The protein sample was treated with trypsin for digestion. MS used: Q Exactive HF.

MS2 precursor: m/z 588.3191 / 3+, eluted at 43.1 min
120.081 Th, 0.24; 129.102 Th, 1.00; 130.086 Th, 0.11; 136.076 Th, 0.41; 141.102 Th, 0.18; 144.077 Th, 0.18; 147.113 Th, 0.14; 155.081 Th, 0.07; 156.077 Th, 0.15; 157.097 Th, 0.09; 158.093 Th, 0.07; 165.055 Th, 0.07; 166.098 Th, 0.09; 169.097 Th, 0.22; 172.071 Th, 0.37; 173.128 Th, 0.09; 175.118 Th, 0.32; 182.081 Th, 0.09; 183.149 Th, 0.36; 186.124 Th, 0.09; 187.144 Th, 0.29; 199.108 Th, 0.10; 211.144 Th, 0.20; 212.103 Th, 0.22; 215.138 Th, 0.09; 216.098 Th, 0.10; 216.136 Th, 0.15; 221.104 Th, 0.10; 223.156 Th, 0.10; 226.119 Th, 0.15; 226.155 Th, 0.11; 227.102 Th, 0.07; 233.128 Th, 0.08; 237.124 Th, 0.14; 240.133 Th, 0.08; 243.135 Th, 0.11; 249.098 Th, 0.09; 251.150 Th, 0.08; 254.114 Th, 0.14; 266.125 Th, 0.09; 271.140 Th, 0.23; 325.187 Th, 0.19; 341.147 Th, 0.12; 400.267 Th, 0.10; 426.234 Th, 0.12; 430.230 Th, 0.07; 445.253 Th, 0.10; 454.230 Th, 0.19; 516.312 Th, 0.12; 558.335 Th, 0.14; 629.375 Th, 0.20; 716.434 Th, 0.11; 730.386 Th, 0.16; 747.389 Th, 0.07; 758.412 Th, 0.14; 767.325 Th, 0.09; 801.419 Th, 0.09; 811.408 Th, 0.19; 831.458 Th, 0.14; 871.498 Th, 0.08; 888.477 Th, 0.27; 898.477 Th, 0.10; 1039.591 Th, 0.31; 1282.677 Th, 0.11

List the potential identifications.
NGVPINEPAIESAAPKR
ID confidence: 98%

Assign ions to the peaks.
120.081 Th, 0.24 [none]; 129.102 Th, 1.00 [none]; 130.086 Th, 0.11 [none]; 136.076 Th, 0.41 [none]; 141.102 Th, 0.18 [none]; 144.077 Th, 0.18 [a2]; 147.113 Th, 0.14 [none]; 155.081 Th, 0.07 [none]; 156.077 Th, 0.15 [none]; 157.097 Th, 0.09 [none]; 158.093 Th, 0.07 [y1-NH3]; 165.055 Th, 0.07 [none]; 166.098 Th, 0.09 [none]; 169.097 Th, 0.22 [none]; 172.071 Th, 0.37 [b2]; 173.128 Th, 0.09 [none]; 175.118 Th, 0.32 [y1]; 182.081 Th, 0.09 [none]; 183.149 Th, 0.36 [none]; 186.124 Th, 0.09 [none]; 187.144 Th, 0.29 [none]; 199.108 Th, 0.10 [none]; 211.144 Th, 0.20 [none]; 212.103 Th, 0.22 [none]; 215.138 Th, 0.09 [none]; 216.098 Th, 0.10 [none]; 216.136 Th, 0.15 [none]; 221.104 Th, 0.10 [none]; 223.156 Th, 0.10 [none]; 226.119 Th, 0.15 [none]; 226.155 Th, 0.11 [none]; 227.102 Th, 0.07 [none]; 233.128 Th, 0.08 [none]; 237.124 Th, 0.14 [none]; 240.133 Th, 0.08 [AAP internal]; 243.135 Th, 0.11 [none]; 249.098 Th, 0.09 [none]; 251.150 Th, 0.08 [none]; 254.114 Th, 0.14 [b3-NH3]; 266.125 Th, 0.09 [none]; 271.140 Th, 0.23 [b3]; 325.187 Th, 0.19 [PIN internal]; 341.147 Th, 0.12 [NEP internal]; 400.267 Th, 0.10 [y3]; 426.234 Th, 0.12 [none]; 430.230 Th, 0.07 [none]; 445.253 Th, 0.10 [none]; 454.230 Th, 0.19 [PINE internal]; 516.312 Th, 0.12 [none]; 558.335 Th, 0.14 [none]; 629.375 Th, 0.20 [y6]; 716.434 Th, 0.11 [none]; 730.386 Th, 0.16 [none]; 747.389 Th, 0.07 [none]; 758.412 Th, 0.14 [y7]; 767.325 Th, 0.09 [none]; 801.419 Th, 0.09 [none]; 811.408 Th, 0.19 [none]; 831.458 Th, 0.14 [none]; 871.498 Th, 0.08 [y8]; 888.477 Th, 0.27 [none]; 898.477 Th, 0.10 [none]; 1039.591 Th, 0.31 [y10]; 1282.677 Th, 0.11 [y12]

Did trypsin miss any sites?
Cleavage was missed after K16, for a total of 1.

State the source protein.
Pre-mRNA-splicing factor cwc15 (IFM60648_01788, A0ABQ0ZYY0, Aspergillus lentulus), residues 68 to 84 (not unique: other genes encoding it, 2).

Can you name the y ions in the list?
y1, y3, y6, y7, y8, y10 and y12.

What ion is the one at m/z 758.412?
m/z 758.412 is assigned as y7, that is, the last 7 residues (ESAAPKR), charge 1+.